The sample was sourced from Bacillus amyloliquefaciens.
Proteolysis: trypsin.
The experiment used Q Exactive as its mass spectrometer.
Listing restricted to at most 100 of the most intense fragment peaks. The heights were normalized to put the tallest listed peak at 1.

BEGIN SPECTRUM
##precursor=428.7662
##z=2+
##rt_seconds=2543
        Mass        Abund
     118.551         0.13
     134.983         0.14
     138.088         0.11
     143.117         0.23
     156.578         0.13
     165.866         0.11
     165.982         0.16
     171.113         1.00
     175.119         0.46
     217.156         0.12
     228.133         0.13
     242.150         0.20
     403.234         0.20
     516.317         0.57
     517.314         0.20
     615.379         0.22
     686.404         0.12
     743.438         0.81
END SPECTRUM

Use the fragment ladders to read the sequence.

A neutral mass of 855.518 Da follows from the precursor at m/z 428.7662 with charge 2+.

y ladder as read from the C-terminus, with water plus a proton (19.018) as the base:
y1 175.119: +156.101 = R
y3 403.234: +228.115 = a gap that fits D + L/I, or E + V (order open)
y4 516.317: +113.083 = L/I
y5 615.379: +99.062 = V
y? 743.438: +128.059 = a gap that fits Q, or A + G (order open)
Mass difference, last y ion to MH+: 113.09 = L/I

b series (read from the N-terminus; start 1.007, a proton):
b2 171.113: +170.106 = a gap that fits A + V, or G + L/I (order open)
b3 242.150: +71.037 = A

Across the two ladders, b 171.113 to the complement of y 743.438: 57.02 = G

Sequence with mass gaps: LGAVL<gap 228.115>R. Leu and Ile weigh the same, so both are written L.

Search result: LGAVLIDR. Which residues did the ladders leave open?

- ID: calculated 228.111, observed 228.115
Peptide mass: 855.518 Da (calculated).

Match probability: 99%
What each peak is: {"175.12": "y1 +R", "403.23": "y3 +ID", "516.32": "y4 +L", "615.38": "y5 +V", "743.44": "y7 +GA", "171.11": "b2 +LG", "242.15": "b3 +A", "143.12": "a2", "228.13": "int(GAV)"}